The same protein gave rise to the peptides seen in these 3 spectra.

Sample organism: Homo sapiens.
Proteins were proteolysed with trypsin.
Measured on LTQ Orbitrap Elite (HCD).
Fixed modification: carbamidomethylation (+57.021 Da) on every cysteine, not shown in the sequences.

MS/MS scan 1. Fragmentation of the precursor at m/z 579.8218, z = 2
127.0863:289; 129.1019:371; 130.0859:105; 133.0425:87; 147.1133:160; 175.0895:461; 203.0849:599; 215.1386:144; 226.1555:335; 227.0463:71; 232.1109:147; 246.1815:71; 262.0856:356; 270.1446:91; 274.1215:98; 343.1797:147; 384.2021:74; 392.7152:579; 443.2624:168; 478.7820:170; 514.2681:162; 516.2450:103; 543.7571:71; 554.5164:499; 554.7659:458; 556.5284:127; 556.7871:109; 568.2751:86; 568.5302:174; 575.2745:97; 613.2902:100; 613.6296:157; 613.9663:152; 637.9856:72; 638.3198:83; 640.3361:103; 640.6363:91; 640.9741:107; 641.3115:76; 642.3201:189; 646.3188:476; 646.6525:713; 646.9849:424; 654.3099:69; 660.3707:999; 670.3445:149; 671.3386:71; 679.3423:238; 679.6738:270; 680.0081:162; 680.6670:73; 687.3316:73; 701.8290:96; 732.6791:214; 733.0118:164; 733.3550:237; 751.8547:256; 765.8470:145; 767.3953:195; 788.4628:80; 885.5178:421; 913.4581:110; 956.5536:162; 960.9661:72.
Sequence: AMAPKPGPYVK [0.99]
Fragment matches: 129.1019 (y(1)-H2O); 130.0859 (y(1)-NH3); 147.1133 (y(1)); 175.0895 (a(2)); 203.0849 (b(2)); 246.1815 (y(2)); 274.1215 (b(3)); 443.2624 (y(8)^2); 478.7820 (y(9)^2); 514.2681 (int. PGPYV); 660.3707 (y(6)); 788.4628 (y(7)); 885.5178 (y(8)); 913.4581 (b(9)); 956.5536 (y(9))

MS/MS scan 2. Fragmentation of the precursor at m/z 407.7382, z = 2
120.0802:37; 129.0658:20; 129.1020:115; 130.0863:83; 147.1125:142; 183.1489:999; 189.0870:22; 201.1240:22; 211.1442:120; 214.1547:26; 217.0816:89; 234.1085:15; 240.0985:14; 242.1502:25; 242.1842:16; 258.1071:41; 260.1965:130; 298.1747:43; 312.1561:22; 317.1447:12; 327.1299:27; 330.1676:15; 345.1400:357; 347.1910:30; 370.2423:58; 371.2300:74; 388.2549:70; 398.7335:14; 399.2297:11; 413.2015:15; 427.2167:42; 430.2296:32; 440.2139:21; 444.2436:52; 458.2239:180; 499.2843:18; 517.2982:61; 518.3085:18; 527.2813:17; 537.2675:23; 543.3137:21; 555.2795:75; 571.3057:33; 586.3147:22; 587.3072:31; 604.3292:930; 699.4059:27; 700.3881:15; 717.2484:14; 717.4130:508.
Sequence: PISEQIK [0.99]
Fragment matches: 129.1020 (y(1)-H2O); 130.0863 (y(1)-NH3); 147.1125 (y(1)); 183.1489 (a(2)); 189.0870 (int. SE-CO); 201.1240 (int. IS); 211.1442 (b(2)); 214.1547 (int. QI-CO); 217.0816 (int. SE); 240.0985 (int. EQ-H2O); 242.1502 (int. QI); 242.1842 (y(2)-H2O); 258.1071 (int. EQ); 260.1965 (y(2)); 298.1747 (b(3)); 312.1561 (int. ISE-H2O); 327.1299 (int. SEQ-H2O); 330.1676 (int. ISE); 345.1400 (int. SEQ); 370.2423 (y(3)-H2O); 371.2300 (y(3)-NH3); 388.2549 (y(3)); 398.7335 (prec-H2O^2); 427.2167 (b(4)); 458.2239 (int. ISEQ); 499.2843 (y(4)-H2O); 517.2982 (y(4)); 527.2813 (a(5)); 537.2675 (b(5)-H2O); 555.2795 (b(5)); 586.3147 (y(5)-H2O); 587.3072 (y(5)-NH3); 604.3292 (y(5)); 699.4059 (y(6)-H2O); 700.3881 (y(6)-NH3); 717.4130 (y(6))

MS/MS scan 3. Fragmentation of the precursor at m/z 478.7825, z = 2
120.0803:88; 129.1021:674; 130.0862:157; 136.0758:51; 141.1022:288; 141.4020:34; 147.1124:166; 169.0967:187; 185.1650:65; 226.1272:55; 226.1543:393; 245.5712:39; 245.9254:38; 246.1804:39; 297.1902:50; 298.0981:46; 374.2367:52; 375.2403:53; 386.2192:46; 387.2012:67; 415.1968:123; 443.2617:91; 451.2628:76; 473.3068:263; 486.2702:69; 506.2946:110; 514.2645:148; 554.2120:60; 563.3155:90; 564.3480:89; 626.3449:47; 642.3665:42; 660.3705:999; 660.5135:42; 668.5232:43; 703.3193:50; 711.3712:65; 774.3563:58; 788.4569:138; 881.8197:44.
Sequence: APKPGPYVK [0.99]
Fragment matches: 129.1021 (y(1)-H2O); 130.0862 (y(1)-NH3); 136.0758 (Y immonium); 141.1022 (a(2)); 147.1124 (y(1)); 169.0967 (b(2)); 226.1543 (int. PK); 246.1804 (y(2)); 297.1902 (b(3)); 386.2192 (y(7)-NH3^2); 415.1968 (int. PGPY); 443.2617 (y(8)^2); 451.2628 (b(5)); 506.2946 (y(4)); 514.2645 (int. PGPYV); 563.3155 (y(5)); 660.3705 (y(6)); 711.3712 (b(7)); 788.4569 (y(7))

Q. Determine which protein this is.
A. Adenylyl cyclase-associated protein 1 (CAP1, Q01518).

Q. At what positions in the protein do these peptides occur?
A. PISEQIK (107-113), AMAPKPGPYVK (145-155), APKPGPYVK (147-155).

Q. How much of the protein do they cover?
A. Covered: 18 of 475 residues = 4%.